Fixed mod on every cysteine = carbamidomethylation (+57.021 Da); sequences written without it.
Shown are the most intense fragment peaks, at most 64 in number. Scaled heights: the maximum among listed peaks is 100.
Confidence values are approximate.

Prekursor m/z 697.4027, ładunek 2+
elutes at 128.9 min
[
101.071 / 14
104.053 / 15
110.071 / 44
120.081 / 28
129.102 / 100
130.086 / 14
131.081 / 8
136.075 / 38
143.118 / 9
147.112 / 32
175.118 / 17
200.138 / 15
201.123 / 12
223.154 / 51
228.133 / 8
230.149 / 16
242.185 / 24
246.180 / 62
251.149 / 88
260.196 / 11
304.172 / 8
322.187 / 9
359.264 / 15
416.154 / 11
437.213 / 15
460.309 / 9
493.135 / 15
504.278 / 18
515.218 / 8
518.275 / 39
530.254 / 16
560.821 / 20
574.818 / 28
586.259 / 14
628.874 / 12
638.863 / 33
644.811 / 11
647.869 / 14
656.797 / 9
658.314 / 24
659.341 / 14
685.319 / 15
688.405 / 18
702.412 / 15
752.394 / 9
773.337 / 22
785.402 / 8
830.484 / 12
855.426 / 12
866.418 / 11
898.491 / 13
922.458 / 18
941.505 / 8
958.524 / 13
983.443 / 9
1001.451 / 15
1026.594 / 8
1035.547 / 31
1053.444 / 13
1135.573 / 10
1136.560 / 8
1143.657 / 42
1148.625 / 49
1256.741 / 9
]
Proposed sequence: HLADKEVEILKV
Certainty: 99%
Modified residues: none | Explained intensity: 45% | Cleavages seen: 8 of 11 | Order not shown by the fragments: K5-E8
What each peak is:
246.180,y2 +KV
359.264,y3 +L
1143.657,y10
1256.741,y11 +L
628.874,y11++
251.149,b2 +HL
322.187,b3 +A
437.213,b4 +D
922.458,b8
1035.547,b9 +I
518.275,b9++
1148.625,b10 +L
574.818,b10++
638.863,b11++ +K
304.172,b3-H2O
223.154,a2
688.405,p-H2O++
242.185,int(LK)
110.071,Imm-H

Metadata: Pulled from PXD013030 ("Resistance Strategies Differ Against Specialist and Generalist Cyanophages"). Conditions of this sample: organism: Synechococcus; treatment: cyanophage infection. Proteins were cut into peptides with trypsin. The spectra come from Q Exactive, and fragmentation was by HCD.